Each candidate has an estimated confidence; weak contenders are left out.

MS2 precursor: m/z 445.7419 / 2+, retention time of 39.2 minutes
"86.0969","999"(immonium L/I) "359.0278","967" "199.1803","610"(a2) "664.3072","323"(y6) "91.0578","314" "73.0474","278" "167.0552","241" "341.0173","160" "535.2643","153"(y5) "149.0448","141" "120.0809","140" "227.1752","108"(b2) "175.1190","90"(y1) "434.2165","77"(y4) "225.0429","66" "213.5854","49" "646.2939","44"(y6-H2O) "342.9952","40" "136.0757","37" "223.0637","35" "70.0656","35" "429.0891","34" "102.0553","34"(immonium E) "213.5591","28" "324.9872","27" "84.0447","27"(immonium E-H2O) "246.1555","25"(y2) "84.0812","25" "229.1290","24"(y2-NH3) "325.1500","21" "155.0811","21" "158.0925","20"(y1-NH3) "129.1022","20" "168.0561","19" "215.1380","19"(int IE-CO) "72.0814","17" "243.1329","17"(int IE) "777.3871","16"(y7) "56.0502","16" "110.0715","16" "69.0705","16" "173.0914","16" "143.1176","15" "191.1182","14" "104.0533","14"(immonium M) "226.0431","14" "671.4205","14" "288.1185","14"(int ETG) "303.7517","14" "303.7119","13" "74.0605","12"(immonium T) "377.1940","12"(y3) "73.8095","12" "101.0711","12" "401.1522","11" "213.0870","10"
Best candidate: LIETGMAR
Est. probability: 0.99
Next best: n/a
Modified residues: none
Elemental formula: C37H67N11O12S
Calculated mass: 889.4691 Da
Error: +0.1 ppm
Neutral mass: 889.469 Da
Order not fixed by the main ion series: none

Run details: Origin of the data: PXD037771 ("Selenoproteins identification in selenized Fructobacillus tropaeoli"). The biological source of the sample is Fructobacillus tropaeoli. Recorded for this sample: strain: CRL 2034; material: cell-free extract; medium: MRSf; time: 24 h growth; extract: size-exclusion chromatography selenium peak fraction, trypsin digest. Enzyme used for proteolysis: trypsin. Setup: Q Exactive HF, HCD.